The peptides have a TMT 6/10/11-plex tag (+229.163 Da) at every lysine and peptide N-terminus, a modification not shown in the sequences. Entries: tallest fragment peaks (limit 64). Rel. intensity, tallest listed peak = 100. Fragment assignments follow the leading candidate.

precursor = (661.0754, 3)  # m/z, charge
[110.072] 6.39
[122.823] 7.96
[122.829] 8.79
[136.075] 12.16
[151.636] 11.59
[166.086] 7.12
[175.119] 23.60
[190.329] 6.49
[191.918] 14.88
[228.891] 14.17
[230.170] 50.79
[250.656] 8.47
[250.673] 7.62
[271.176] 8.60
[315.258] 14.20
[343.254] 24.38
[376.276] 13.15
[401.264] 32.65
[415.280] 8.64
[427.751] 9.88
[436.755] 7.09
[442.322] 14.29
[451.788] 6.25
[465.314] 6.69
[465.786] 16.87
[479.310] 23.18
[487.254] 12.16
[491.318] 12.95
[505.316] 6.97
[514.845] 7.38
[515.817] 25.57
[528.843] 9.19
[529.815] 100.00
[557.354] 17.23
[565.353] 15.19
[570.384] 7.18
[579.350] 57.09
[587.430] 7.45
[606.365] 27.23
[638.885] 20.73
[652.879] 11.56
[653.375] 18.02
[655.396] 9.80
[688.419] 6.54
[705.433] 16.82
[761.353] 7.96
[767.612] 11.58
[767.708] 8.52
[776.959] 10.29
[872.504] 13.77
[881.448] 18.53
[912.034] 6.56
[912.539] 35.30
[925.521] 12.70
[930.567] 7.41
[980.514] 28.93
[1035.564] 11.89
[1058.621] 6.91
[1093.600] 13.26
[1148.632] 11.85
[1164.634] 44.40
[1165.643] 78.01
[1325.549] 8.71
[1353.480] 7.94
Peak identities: 376.276 y1+ +K, 505.316 y2+ +E, 606.365 y3+ +T, 705.433 y4+ +V, 925.521 y6+ +GY, 587.430 b1+ +K, 415.280 b3++ +IE, 479.310 b4++ +Q, 528.843 b5++ +V, 557.354 b6++ +G, 638.885 b7++ +Y, 688.419 b8++ +V, 655.396 p-NH3+++, 136.075 imm Y, 230.170 tag ion
Shortlist: {"KIEQVGYVTEK": "90%"}
Modified residues: only the fixed ones; Formula: C82[13C]12H156N17[15N]3O25; Monoisotopic mass: 1980.1864 Da; Error: +9.1 ppm; Bonds covered: 9 of 10; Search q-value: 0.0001; From protein: Uncharacterized protein (BWR10_07550, A0A2A5L757); Residues: 29-39; Protein's organism: Lacticaseibacillus rhamnosus; Residues whose order the peaks leave open: I2-E3
Probably co-isolated: LVGATNSYIR [z=2] - 175.119 y1+, 442.322 b2+, 570.384 b4+, 872.504 b7+, 881.448 y8+, 980.514 y9+, 1035.564 b8+

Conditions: Species of origin: Lacticaseibacillus rhamnosus. Conditions of this sample: strain: BS-Pro-8 (KCTC 15876BP); material: bacterial vesicles (extracellular vesicles and cell-derived vesicles, pooled); method: TMT 6-plex, nano-LC C18, Orbitrap Exploris 480; tmt channels: extracellular vesicles and cell-derived vesicles. The peptides come from proteins digested with trypsin. Fragmentation used: HCD.